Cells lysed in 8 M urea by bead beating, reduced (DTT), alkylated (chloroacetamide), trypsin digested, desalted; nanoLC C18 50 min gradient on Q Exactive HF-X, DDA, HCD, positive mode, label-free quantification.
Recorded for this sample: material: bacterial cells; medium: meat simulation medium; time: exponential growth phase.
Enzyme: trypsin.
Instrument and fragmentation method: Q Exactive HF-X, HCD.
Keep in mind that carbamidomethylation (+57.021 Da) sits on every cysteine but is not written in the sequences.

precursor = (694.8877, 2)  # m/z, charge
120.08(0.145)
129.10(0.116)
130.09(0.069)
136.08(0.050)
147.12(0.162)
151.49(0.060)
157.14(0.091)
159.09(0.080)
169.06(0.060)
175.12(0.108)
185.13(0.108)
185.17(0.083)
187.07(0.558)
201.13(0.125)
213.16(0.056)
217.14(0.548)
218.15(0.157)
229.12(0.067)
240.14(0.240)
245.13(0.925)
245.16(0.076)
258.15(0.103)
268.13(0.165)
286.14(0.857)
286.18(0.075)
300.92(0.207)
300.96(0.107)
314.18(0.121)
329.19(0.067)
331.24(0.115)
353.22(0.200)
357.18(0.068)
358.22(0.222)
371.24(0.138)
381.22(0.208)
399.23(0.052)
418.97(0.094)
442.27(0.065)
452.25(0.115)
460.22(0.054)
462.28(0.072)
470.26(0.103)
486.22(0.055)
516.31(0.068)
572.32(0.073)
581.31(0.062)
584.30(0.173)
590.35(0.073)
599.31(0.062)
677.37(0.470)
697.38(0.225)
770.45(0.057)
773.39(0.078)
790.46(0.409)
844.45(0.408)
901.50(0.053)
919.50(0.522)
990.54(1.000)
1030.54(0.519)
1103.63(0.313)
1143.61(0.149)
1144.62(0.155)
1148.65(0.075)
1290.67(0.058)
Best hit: EGVIAELSQMLAK (secure, 99%)
Modifications: none; Precursor mass error: +16.4 ppm; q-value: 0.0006
Matched peaks:
129.10,y1-H2O
130.09,y1-NH3
147.12,y1
157.14,int. IA-CO
169.06,b2-H2O
185.13,int. IA
185.17,int. VI-CO
187.07,b2
201.13,y2-NH3
213.16,int. VI
218.15,y2
258.15,a3
268.13,b3-H2O
286.14,b3
314.18,int. IAE
329.19,int. LSQ
331.24,y3
371.24,a4
381.22,b4-H2O
399.23,b4
452.25,b5-H2O
462.28,y4
581.31,b6-H2O
590.35,y5
599.31,b6
677.37,y6
790.46,y7
901.50,y8-H2O
919.50,y8
990.54,y9
1103.63,y10